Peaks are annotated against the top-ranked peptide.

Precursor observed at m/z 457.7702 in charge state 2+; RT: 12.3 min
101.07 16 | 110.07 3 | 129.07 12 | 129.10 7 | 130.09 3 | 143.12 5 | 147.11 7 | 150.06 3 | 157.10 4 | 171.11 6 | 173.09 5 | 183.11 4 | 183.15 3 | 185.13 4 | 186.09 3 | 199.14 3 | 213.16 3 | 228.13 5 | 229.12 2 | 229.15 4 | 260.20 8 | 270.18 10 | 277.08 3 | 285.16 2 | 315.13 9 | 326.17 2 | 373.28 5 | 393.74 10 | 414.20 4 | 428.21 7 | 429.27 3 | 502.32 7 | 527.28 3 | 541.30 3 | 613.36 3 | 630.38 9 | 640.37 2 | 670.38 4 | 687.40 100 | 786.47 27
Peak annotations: 147.11 -> y1 | 260.20 -> y2 | 373.28 -> y3 | 502.32 -> y4 | 630.38 -> y5 | 687.40 -> y6 | 786.47 -> y7 | 393.74 -> y7++ | 129.07 -> b2 | 228.13 -> b3 | 285.16 -> b4 | 129.10 -> y1-H2O | 130.09 -> y1-NH3 | 613.36 -> y5-NH3 | 670.38 -> y6-NH3 | 101.07 -> a2 | 143.12 -> int. AV-CO | 157.10 -> int. VG | 171.11 -> int. AV | 186.09 -> int. GQ | 315.13 -> int. GQE | 414.20 -> int. VGQE | 428.21 -> int. GQEI
Putative peptide: GAVGQEILK
Reliability: confident, 99%
Mods: none
Elemental formula: C40H71N11O13
Monoisotopic mass: 913.5233 Da
Explained intensity: 81%
Backbone bonds with an ion: 7 of 8
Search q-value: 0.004
Residues whose order the peaks leave open: G1-A2

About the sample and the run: Recorded for this sample: organism: Desulfofundulus kuznetsovii; strain: TPOSR; material: cells; genotype: wild type; treatment: electron donor: lactate (control); dose: 20 mM; time: mid-exponential phase; setting: 55 °C. Peptides were produced with trypsin as the protease. Fragmentation: HCD; instrument: Orbitrap Exploris 480.